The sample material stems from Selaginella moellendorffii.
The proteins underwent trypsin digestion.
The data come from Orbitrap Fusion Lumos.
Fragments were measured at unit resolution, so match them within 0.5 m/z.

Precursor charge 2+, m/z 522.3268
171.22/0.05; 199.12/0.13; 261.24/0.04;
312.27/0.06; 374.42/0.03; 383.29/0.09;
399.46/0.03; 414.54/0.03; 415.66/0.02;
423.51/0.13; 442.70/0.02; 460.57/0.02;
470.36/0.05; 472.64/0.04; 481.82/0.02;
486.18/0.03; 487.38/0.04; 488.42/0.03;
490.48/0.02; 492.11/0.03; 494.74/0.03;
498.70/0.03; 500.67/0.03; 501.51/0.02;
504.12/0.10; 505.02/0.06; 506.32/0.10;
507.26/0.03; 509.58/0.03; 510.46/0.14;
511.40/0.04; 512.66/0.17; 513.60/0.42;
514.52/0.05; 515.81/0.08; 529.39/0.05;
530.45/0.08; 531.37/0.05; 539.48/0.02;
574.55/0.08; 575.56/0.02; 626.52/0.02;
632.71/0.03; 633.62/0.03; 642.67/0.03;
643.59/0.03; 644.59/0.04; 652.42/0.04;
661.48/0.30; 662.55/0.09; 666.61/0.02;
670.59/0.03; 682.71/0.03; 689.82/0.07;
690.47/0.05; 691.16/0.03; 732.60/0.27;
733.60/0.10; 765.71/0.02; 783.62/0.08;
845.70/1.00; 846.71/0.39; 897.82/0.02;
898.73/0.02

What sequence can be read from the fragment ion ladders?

The neutral mass of the precursor (m/z 522.3268, 2+) is 1042.639 Da.

y ladder from the C-terminus, baseline water + proton = 19.018:
y2 261.24: +242.22 = a gap (could be E + L/I, or K/Q + N, in either order)
y3 374.42: +113.18 = L/I
y4 487.38: +112.96 = L/I
y5 574.55: +87.17 = S
y6 661.48: +86.93 = S
y7 732.60: +71.12 = A
y8 845.70: +113.10 = L/I
Step from the final y ion to the whole peptide (MH+): 197.95 = a gap (could be P + T, or V + V, in either order)

b series, N-terminal residue first, counted from a proton (1.007):
b2 199.12: +198.11 = a gap (could be P + T, or V + V, in either order)
b3 312.27: +113.15 = L/I
b4 383.29: +71.02 = A
b ion 670.59: +287.30 = a gap (could be M + R, or T + W, in either order)
b ion 783.62: +113.03 = L/I
Remainder from the last b ion to MH+ minus water: 242.02 = a gap (could be E + L/I, or K/Q + N, in either order)

From these steps alone: {198.11}LASSLL{242.22}. Each L may be isoleucine.

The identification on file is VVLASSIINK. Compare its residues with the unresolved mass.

VV accounts for the 198.11 gap (calc. 198.137).
NK accounts for the 242.22 gap (calc. 242.138).
The whole peptide comes to 1042.639 Da, against 1042.639 measured.

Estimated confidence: secure
Peak identities:
mz,ion
261.24,y2
374.42,y3
487.38,y4
574.55,y5
661.48,y6
732.60,y7
845.70,y8
423.51,y8++
199.12,b2
312.27,b3
383.29,b4
670.59,b7
783.62,b8
539.48,b6-H2O
652.42,b7-H2O
765.71,b8-H2O
171.22,a2
513.60,parent-H2O++
575.56,y5 isotope
662.55,y6 isotope
733.60,y7 isotope
846.71,y8 isotope